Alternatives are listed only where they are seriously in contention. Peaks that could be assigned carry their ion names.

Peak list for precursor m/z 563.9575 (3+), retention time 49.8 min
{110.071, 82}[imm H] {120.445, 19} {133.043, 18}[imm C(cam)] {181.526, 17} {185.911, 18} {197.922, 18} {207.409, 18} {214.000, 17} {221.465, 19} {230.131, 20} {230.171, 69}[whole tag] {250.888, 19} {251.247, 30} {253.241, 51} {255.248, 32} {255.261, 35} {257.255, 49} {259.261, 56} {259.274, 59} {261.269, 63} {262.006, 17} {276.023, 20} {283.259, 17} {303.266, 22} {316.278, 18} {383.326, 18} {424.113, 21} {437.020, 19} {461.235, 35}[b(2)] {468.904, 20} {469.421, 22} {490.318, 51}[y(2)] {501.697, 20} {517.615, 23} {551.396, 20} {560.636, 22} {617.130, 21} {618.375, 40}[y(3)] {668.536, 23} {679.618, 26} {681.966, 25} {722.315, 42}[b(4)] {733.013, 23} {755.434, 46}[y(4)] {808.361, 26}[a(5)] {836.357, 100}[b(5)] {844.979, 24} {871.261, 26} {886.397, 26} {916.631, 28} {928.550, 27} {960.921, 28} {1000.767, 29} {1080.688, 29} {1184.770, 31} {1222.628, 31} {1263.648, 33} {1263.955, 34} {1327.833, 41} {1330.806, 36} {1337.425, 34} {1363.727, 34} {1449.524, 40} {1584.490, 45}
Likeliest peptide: (+229.16)-AC(+57.02)TC(+57.02)NVHQNK(+229.16) 99%
PTMs: a TMT 6/10/11-plex tag on the N-terminus, carbamidomethylation on C2, carbamidomethylation on C4 and a TMT 6/10/11-plex tag on K10
Formula: C63[13C]8H118N20[15N]2O21S2
Theoretical neutral mass: 1688.8492 Da
Mass error: +0.8 ppm
Matched intensity: 25%
Organism: Mytilus galloprovincialis
Measured neutral mass: 1688.851 Da
Stretches of unproven order: A1-C2, T3-C4, N9-K10

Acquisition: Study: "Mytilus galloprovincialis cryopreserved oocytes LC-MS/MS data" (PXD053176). Biological source: Mytilus galloprovincialis. Sample conditions: material: oocytes; multiplexed conditions: seawater control, DMSO 1.5 M, ethylene glycol 1.5 M, each cryoprotectant with flash freezing or monitored slow freezing; fraction: 5. Protease used: trypsin. The peptides were measured on LTQ Orbitrap Elite.